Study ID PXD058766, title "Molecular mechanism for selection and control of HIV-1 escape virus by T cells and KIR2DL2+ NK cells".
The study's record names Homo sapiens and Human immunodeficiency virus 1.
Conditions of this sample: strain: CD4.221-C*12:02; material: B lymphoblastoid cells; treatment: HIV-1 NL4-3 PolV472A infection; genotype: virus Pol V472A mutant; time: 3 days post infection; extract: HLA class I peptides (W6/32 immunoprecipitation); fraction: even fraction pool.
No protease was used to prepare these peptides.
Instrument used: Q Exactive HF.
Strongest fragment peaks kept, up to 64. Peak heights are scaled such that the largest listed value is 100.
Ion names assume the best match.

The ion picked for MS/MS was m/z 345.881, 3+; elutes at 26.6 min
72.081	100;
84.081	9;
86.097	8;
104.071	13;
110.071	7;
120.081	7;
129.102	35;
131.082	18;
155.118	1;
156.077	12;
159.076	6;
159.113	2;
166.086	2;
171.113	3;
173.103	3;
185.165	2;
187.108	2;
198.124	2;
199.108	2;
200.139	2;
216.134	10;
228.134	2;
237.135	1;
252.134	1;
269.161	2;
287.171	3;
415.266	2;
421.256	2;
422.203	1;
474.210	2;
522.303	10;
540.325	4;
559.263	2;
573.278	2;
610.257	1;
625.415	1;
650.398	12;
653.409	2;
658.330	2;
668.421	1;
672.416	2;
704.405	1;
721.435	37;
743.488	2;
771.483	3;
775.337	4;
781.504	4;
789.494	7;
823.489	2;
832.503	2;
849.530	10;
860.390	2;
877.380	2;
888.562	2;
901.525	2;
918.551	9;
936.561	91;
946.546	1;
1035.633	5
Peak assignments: V immonium 72.081 | K-NH3 immonium 84.081 | F immonium 120.081 | a2 159.113 | y1 166.086 | b2 187.108 | internal-SK-H2O 198.124 | internal-KA 200.139 | internal-SK 216.134 | internal-SKA-H2O 269.161 | internal-SKA 287.171 | internal-SKAK 415.266 | y3 421.256 | y4 522.303 | y5 650.398 | y6-NH3 704.405 | y6 721.435 | a7 743.488 | b7 771.483 | y7-NH3 832.503 | y7 849.530 | y8-H2O 918.551 | y8 936.561 | p 1035.633
Rank 1: VSKAKTRVF
Confidence in the match: confident
Bond coverage: 8 of 8
Taxon: Homo sapiens
Measured neutral mass: 1034.621 Da
Order not shown by the fragments: none